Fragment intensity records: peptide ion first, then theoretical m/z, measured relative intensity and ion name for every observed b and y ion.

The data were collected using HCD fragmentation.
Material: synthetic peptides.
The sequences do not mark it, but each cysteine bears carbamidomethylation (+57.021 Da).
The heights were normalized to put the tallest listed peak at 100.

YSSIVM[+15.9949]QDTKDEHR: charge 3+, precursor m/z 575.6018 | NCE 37
```
(175.119 59) = y1
(251.103 37) = b2
(312.178 84) = y2
(338.135 4) = b3
(393.199 14) = y6(2+)
(441.220 59) = y3
(514.741 12) = y8(2+)
(556.247 100) = y4
(588.259 67) = y9(2+)
(637.793 60) = y10(2+)
(684.342 31) = y5
(694.335 6) = y11(2+)
(737.851 21) = y12(2+)
(781.367 12) = y13(2+)
(785.390 70) = y6
(900.417 74) = y7
(1028.476 58) = y8
(1175.511 21) = y9
(1274.579 11) = y10
```

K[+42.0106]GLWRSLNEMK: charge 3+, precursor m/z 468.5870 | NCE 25
```
(147.113 14) = y1
(228.134 11) = b2
(278.153 31) = y2
(341.218 11) = b3
(342.203 5) = b5(2+)
(439.232 8) = y7(2+)
(442.261 5) = b7(2+)
(499.283 14) = b8(2+)
(521.239 7) = y4
(532.271 26) = y8(2+)
(563.804 29) = b9(2+)
(588.813 37) = y9(2+)
(617.324 100) = y10(2+)
(721.355 6) = y6
(770.431 2) = b6
(883.515 2) = b7
(997.558 2) = b8
(1126.600 4) = b9
```

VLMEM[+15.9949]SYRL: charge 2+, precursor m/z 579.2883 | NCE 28
```
(132.102 4) = y1
(213.160 45) = b2
(288.203 5) = y2
(343.171 1) = y5(2+)
(344.200 3) = b3
(407.692 3) = y6(2+)
(451.266 4) = y3
(473.212 21) = y7(2+)
(513.741 2) = b8(2+)
(529.754 11) = y8(2+)
(538.298 16) = y4
(620.278 1) = b5
(685.334 23) = y5
(814.376 48) = y6
(945.417 100) = y7
(1058.501 15) = y8
```

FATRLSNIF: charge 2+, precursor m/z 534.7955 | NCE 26
```
(166.086 42) = y1
(219.113 8) = b2
(279.170 16) = y2
(393.213 1) = y3
(395.714 20) = b7(2+)
(452.256 13) = b8(2+)
(476.262 3) = b4
(589.346 5) = b5
(676.378 8) = b6
(749.430 2) = y6
(790.421 100) = b7
(850.478 18) = y7
(903.505 53) = b8
(921.515 5) = y8
```

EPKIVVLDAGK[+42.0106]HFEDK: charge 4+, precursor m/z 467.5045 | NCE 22
```
(147.113 2) = y1
(262.140 4) = y2
(363.505 3) = y9(3+)
(401.200 17) = y10(3+)
(434.223 4) = y11(3+)
(451.722 11) = y7(2+)
(468.282 6) = b4
(487.241 30) = y8(2+)
(538.251 2) = y4
(544.754 100) = y9(2+)
(567.350 3) = b5
(601.296 77) = y10(2+)
(650.830 15) = y11(2+)
(666.419 4) = b6
(675.310 3) = y5
(902.437 1) = y7
```

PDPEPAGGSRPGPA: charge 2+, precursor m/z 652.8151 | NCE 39
```
(187.108 6) = y2
(213.087 37) = b2
(244.129 3) = y3
(310.140 4) = b3
(341.182 11) = y4
(433.728 24) = y10(2+)
(439.182 4) = b4
(641.337 7) = y7
(698.358 35) = y8
(769.395 31) = y9
(866.448 100) = y10
(995.490 6) = y11
(1092.543 15) = y12
```

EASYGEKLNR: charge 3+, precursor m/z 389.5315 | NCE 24
```
(175.119 2) = y1
(265.674 8) = y4(2+)
(289.162 6) = y2
(330.195 3) = y5(2+)
(358.706 100) = y6(2+)
(402.246 13) = y3
(440.238 48) = y7(2+)
(483.754 69) = y8(2+)
(519.272 10) = y9(2+)
(530.341 8) = y4
(659.383 2) = y5
(716.405 9) = y6
```

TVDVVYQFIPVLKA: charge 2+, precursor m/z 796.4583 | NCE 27
```
(201.123 29) = b2
(218.150 26) = y2
(316.150 64) = b3
(331.234 13) = y3
(415.219 57) = b4
(430.302 3) = y4
(514.287 21) = b5
(527.355 100) = y5
(539.818 3) = y9(2+)
(640.439 14) = y6
(677.350 4) = b6
(787.508 18) = y7
(805.409 3) = b7
(915.566 19) = y8
(952.477 9) = b8
(1065.562 5) = b9
(1078.630 63) = y9
(1177.698 32) = y10
(1261.683 1) = b11
(1276.766 6) = y11
(1374.767 2) = b12
(1391.793 19) = y12
```

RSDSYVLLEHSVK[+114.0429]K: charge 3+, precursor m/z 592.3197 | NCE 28
```
(147.113 24) = y1
(354.669 18) = b6(2+)
(356.709 50) = y5(2+)
(359.167 8) = b3
(389.251 20) = y2
(411.211 26) = b7(2+)
(421.230 17) = y6(2+)
(446.199 15) = b4
(467.753 7) = b8(2+)
(477.772 24) = y7(2+)
(488.319 16) = y3
(534.314 18) = y8(2+)
(575.351 52) = y4
(600.804 35) = b10(2+)
(609.263 51) = b5
(644.320 19) = b11(2+)
(693.854 13) = b12(2+)
(708.331 98) = b6
(712.410 68) = y5
(814.923 51) = b13(2+)
(821.415 100) = b7
(841.453 56) = y6
(934.499 26) = b8
(954.537 30) = y7
(1063.542 54) = b9
(1067.621 10) = y8
```

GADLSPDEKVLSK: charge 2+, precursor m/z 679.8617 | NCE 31
```
(129.066 10) = b2
(147.113 8) = y1
(234.145 16) = y2
(244.093 62) = b3
(347.229 7) = y3
(357.177 11) = b4
(444.209 24) = b5
(446.297 6) = y4
(458.261 28) = y8(2+)
(501.777 22) = y9(2+)
(558.319 8) = y10(2+)
(615.832 12) = y11(2+)
(651.351 8) = y12(2+)
(703.435 9) = y6
(818.462 8) = y7
(915.515 100) = y8
(1002.547 48) = y9
(1125.579 7) = b11
(1230.658 6) = y11
```